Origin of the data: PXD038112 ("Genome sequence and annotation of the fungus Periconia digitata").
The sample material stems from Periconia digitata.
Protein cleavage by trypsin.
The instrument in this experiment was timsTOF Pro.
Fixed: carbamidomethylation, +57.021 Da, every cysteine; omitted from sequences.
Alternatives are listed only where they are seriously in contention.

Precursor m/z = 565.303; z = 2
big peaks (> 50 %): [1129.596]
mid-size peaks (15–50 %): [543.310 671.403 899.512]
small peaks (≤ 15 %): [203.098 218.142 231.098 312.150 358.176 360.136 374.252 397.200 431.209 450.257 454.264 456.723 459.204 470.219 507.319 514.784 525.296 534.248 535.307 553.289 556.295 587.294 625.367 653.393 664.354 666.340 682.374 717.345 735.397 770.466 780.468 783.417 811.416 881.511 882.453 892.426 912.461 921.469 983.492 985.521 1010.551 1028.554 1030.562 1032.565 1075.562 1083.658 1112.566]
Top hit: TEEVKPVEAK
Posterior probability: 0.99
Modified residues: none
Theoretical neutral mass: 1128.6027 Da
Matched intensity: 82%
Bond coverage: 8 of 9
Species: Periconia digitata
Precursor neutral mass: 1128.591 Da
Peak identities:
a2: 203.098
b2: 231.098
b3: 360.136
a4: 431.209
y8++: 450.257
internal-EVKP: 454.264
b4: 459.204
y9++: 514.784
y5-H2O: 525.296
y5: 543.310
prec-H2O++: 556.295
b5: 587.294
y6-H2O: 653.393
b6-H2O: 666.340
y6: 671.403
y7: 770.466
b7: 783.417
y8-H2O: 881.511
y8: 899.512
b8: 912.461
b9: 983.492
y9-H2O: 1010.551
y9: 1028.554
prec: 1129.596